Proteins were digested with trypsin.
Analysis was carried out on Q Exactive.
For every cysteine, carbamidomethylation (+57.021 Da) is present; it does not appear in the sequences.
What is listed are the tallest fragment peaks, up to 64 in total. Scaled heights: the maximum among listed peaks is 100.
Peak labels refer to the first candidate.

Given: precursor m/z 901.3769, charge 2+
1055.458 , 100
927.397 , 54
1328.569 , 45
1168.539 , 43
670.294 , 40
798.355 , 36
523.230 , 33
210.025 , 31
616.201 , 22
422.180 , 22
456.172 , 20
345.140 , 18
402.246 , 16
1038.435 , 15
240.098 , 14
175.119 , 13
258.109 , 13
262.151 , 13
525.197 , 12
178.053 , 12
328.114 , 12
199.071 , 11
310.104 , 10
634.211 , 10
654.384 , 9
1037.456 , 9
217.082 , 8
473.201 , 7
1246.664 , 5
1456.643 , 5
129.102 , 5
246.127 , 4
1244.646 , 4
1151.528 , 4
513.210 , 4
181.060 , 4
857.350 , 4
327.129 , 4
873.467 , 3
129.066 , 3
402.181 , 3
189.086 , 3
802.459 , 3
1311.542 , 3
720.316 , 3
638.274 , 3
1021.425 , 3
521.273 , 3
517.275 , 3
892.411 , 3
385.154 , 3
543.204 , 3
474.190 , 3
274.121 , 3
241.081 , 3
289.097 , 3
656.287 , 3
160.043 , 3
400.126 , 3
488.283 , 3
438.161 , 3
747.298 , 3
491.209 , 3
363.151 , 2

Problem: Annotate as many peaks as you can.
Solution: 175.12 [y1 +R], 262.15 [y2 +S], 422.18 [y3 +C], 523.23 [y4 +T], 670.29 [y5 +F], 798.36 [y6 +Q], 927.40 [y7 +E], 1055.46 [y8 +Q], 1168.54 [y9 +I], 1328.57 [y10 +C], 1456.64 [y11 +Q], 217.08 [b2 +ES], 634.21 [b5 +EQC], 747.30 [b6 +I], 1037.46 [y8-H2O], 1038.44 [y8-NH3], 1311.54 [y10-NH3], 199.07 [b2-H2O], 328.11 [b3-H2O], 456.17 [b4-H2O], 616.20 [b5-H2O], 857.35 [b7-H2O], 189.09 [a2], 240.10 [int. EQ-H2O], 246.13 [int. CI-CO], 258.11 [int. EQ], 274.12 [int. CI], 289.10 [int. QC], 327.13 [int. SEQ-H2O], 345.14 [int. SEQ], 402.18 [int. QCI]

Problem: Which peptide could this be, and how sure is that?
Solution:
* ESEQCIQEQFTCSR, probability 99%

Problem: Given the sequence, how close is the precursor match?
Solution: Since the calculated m/z is 901.3776, the error works out to -0.8 ppm.

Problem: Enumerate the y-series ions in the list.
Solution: y1, y2, y3, y4, y5, y6, y7, y8, y9, y10 and y11.

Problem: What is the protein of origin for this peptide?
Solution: FI09530p (CG32302-RA, C9QP78), residues 144 to 157; number of other genes with the same peptide: 2.

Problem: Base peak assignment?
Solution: The signal at m/z 1055.458 is annotated y8: the last 8 residues (QEQFTCSR), charge 1+.